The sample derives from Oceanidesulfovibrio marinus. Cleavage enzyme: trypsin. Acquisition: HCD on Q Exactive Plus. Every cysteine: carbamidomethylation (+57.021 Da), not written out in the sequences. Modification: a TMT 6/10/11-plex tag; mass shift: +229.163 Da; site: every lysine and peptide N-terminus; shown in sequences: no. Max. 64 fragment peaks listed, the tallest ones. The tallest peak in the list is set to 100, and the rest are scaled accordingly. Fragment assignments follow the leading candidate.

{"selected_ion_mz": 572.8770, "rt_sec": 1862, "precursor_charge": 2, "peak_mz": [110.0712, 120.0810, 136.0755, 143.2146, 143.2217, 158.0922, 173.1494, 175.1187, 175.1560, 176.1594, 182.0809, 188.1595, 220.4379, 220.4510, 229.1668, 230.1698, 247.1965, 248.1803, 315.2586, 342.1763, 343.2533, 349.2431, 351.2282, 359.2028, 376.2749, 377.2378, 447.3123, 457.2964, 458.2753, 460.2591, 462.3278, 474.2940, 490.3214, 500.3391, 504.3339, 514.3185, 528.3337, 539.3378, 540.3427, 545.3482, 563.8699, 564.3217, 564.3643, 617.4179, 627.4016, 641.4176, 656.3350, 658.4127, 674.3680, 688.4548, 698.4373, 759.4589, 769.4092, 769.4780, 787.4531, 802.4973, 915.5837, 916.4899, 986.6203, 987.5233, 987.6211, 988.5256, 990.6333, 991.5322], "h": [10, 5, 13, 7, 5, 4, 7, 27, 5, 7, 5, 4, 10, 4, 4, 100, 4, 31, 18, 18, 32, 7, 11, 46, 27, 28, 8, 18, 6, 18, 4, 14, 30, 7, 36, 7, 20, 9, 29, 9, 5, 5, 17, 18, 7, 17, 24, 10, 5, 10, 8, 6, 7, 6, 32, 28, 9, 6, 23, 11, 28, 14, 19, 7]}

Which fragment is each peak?
  376.27 y(1) +K
  447.31 y(2) +A
  504.33 y(3) +G
  617.42 y(4) +L
  688.45 y(5) +A
  802.50 y(6) +N
  343.25 b(1) +L
  457.30 b(2) +N
  528.33 b(3) +A
  641.42 b(4) +L
  698.44 b(5) +G
  769.48 b(6) +A
  315.26 a(1)
  500.34 a(3)
  563.87 parent-H2O++
  564.36 parent-NH3++
  230.17 intact tag

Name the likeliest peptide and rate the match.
{"LNALGAK": "high"}

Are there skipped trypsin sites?
None were missed.

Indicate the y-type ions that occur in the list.
y1, y2, y3, y4, y5 and y6.

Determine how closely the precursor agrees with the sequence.
Error in ppm: +1.1 (calculated m/z 572.8763).

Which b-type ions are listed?
b1, b2, b3, b4, b5 and b6.